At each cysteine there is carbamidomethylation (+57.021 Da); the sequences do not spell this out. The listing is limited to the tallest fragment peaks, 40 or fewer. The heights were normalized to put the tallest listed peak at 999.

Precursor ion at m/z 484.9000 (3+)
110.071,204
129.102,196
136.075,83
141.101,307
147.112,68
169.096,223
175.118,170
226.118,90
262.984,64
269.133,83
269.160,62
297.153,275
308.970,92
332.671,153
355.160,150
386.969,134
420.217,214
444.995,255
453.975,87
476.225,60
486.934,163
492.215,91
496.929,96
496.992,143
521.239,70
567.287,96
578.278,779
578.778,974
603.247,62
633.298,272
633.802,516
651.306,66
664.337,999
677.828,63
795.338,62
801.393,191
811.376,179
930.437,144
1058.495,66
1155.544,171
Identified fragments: 175.118 y1 | 420.217 y4 | 567.287 y5 | 664.337 y6 | 332.671 y6++ | 801.393 y7 | 930.437 y8 | 1058.495 y9 | 1155.544 y10 | 578.278 y10++ | 677.828 y12++ | 169.096 b2 | 297.153 b3 | 651.306 b6 | 521.239 y9-NH3++ | 633.298 b6-H2O | 141.101 a2 | 269.160 a3 | 226.118 internal-QP | 355.160 internal-PQE | 492.215 internal-PQEH | 110.071 immonium H | 578.778 y10++ isotope
Call: PAQPQEHPFASSR selected as M+1
Confidence: 90%
Modifications: none; Monoisotopic mass: 1450.6953 Da; Explained intensity: 71%; Source protein: Protein transport protein Sec23B (SEC23B, Q15437); Protein's organism: Homo sapiens; Residues whose order the peaks leave open: A10-S12

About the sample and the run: The sample was prepared from Homo sapiens. The peptides come from proteins digested with trypsin. Fragmentation used: HCD.